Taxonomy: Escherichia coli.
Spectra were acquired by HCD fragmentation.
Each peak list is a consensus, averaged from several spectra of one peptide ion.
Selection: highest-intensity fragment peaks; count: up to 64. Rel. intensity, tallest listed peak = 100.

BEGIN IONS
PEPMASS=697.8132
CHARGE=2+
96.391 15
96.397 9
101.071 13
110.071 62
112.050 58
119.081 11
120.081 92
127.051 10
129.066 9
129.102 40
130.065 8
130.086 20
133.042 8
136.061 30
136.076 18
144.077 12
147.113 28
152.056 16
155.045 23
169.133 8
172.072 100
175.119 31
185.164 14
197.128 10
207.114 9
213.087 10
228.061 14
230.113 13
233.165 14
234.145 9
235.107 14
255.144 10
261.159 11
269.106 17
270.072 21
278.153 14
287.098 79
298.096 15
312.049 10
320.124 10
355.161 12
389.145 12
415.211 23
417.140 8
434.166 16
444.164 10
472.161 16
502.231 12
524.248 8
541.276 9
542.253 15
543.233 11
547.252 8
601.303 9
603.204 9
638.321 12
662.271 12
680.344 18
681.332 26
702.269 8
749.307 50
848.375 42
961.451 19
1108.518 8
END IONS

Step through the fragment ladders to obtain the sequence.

In neutral form, the 2+ precursor at m/z 697.8132 has a mass of 1393.612 Da.

y series from the C-terminal end, starting value H2O + H+ (19.018):
y1 147.113: +128.095 = K
y2 278.153: +131.040 = M
y3 415.211: +137.058 = H
y? 662.271: +247.060 = a gap of unknown composition
y? 749.307: +87.036 = S
y? 848.375: +99.068 = V
y? 961.451: +113.076 = L/I
y? 1108.518: +147.067 = F
Taking the last y ion from MH+ leaves 286.10 = a gap of unknown composition

Reading from the N-terminal end, the b series starts at a proton (1.007):
b2 172.072: +171.065 = a gap that could be G + N
b3 287.098: +115.026 = D
b4 434.166: +147.068 = F
b5 547.252: +113.086 = L/I

Putting the steps together: {171.065}DFLVS{247.060}HMK. This is not a full sequence. L stands for leucine or isoleucine, which have the same mass.

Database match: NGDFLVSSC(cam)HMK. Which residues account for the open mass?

Gap 171.065 -> NG (171.064)
Gap 247.060 -> SC(cam) (247.063)
Total: 1393.612 Da calculated, 1393.612 Da from the precursor.

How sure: 99%
Interpreted peaks:
110.07	imm H
120.08	imm F
129.10	y1-H2O
130.09	y1-NH3
133.04	imm C(cam)
144.08	a2
147.11	y1
155.05	b2-NH3
172.07	b2
233.17	internal FL-CO
261.16	internal FL
269.11	internal HM
270.07	b3-NH3
278.15	y2
287.10	b3
298.10	internal C(cam)H
320.12	internal GDF
415.21	y3
417.14	b4-NH3
434.17	b4
472.16	internal SSC(cam)H
547.25	b5
662.27	y5
749.31	y6
848.38	y7
961.45	y8
1108.52	y9